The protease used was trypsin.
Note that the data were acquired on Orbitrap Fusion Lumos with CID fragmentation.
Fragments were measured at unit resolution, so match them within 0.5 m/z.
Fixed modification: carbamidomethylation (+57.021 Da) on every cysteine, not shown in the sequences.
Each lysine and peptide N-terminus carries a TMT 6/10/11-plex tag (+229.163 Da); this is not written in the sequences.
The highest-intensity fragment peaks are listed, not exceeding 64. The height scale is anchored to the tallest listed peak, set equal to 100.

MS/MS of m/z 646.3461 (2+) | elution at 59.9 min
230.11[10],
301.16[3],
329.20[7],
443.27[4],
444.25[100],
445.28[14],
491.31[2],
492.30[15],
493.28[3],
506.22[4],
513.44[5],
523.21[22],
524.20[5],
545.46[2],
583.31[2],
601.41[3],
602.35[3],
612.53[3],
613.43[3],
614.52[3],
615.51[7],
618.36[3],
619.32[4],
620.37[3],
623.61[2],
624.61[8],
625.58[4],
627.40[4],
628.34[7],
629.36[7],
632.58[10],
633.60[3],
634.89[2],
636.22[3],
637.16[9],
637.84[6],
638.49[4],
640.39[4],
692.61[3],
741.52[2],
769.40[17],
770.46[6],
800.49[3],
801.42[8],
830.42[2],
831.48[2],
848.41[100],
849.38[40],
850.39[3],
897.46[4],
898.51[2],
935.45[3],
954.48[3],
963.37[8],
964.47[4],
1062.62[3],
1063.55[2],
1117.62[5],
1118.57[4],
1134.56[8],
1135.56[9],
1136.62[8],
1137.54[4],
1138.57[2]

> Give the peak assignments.
y4 = 523.21; y7 = 848.41; y8 = 963.37; b1 = 329.20; b2 = 444.25; b4 = 640.39; b5 = 769.40; b6 = 897.46; b7 = 954.48; b8 = 1117.62; y4-NH3 = 506.22; y7-H2O = 830.42; a1 = 301.16; a3 = 513.44; prec-H2O++ = 637.16; b2 13C = 445.28; y4 13C = 524.20; b5 13C = 770.46; y7 13C = 849.38; b6 13C = 898.51; y8 13C = 964.47; b8 13C = 1118.57

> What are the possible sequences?
  VDPVEQGYR [almost certain]

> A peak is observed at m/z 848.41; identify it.
For m/z 848.41, the assignment is y7: the last 7 residues (PVEQGYR), charge 1+.

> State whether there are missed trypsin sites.
Zero missed sites.

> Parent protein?
PKHD-type hydroxylase Synpcc7942_0015 (Synpcc7942_0015, Q31SC2), residues 159 to 167.